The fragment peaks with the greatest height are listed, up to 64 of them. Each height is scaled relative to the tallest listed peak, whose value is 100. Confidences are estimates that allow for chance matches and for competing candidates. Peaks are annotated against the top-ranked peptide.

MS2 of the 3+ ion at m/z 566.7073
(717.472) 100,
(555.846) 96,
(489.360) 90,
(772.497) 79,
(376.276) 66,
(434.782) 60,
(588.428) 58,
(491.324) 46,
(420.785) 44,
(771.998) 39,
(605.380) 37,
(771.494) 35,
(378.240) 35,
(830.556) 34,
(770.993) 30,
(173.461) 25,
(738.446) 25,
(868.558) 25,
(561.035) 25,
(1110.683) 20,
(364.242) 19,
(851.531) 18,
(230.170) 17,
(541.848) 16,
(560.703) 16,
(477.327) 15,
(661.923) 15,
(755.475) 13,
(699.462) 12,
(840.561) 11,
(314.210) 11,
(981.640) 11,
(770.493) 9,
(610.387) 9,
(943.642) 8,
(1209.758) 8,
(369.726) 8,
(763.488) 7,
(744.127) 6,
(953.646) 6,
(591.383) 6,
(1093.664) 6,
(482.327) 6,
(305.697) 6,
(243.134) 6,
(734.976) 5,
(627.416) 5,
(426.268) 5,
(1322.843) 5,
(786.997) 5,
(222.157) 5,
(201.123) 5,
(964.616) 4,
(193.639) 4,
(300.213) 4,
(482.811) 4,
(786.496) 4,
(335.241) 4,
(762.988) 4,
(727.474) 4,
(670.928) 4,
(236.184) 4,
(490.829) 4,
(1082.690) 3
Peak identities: y4 at 717.472 | b7^2 at 555.846 | y2 at 489.360 | y1 at 376.276 | b5^2 at 434.782 | y3 at 588.428 | b6^2 at 491.324 | b8^2 at 605.380 | b4^2 at 378.240 | y5 at 830.556 | b4-NH3 at 738.446 | b5 at 868.558 | prec-NH3^3 at 561.035 | b7 at 1110.683 | b5-NH3 at 851.531 | cleaved tag at 230.170 | prec-H2O^3 at 560.703 | b9^2 at 661.923 | b4 at 755.475 | y4-H2O at 699.462 | a5 at 840.561 | b3^2 at 314.210 | b6 at 981.640 | b3-NH3 at 610.387 | y6 at 943.642 | b8 at 1209.758 | b4-NH3^2 at 369.726 | a6 at 953.646 | b7-NH3 at 1093.664 | b2-NH3 at 482.327 | b3-NH3^2 at 305.697 | internal-IE at 243.134 | b3 at 627.416 | b5-NH3^2 at 426.268 | b9 at 1322.843 | b6-NH3 at 964.616 | b1^2 at 193.639 | b6-NH3^2 at 482.811 | a4 at 727.474 | a7 at 1082.690
Call: [+229.1629]-RLQQLIEVLK[+229.1629], 99%
Theoretical neutral mass: 1697.0969 Da
Precursor mass error: +1.9 ppm
Explained intensity: 71%
Cleavages seen: 8 of 9
From protein: Acrosin (ACR, P10323)
Position in protein: 387-396
Organism: Homo sapiens
Order not fixed by the main ion series: L2-Q3

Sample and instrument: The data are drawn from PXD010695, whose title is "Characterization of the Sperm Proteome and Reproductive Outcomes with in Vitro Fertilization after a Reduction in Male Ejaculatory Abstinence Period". This sample is of Homo sapiens origin. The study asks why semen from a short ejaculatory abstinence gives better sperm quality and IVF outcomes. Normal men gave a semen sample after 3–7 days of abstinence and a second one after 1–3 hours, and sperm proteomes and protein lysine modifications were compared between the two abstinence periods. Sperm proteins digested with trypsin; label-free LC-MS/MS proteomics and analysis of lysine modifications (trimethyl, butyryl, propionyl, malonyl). Recorded for this sample: material: sperm from semen; clinical group: normal. Proteins were cut into peptides with trypsin. The fragmentation method was HCD, and the measurements were made on Orbitrap Fusion.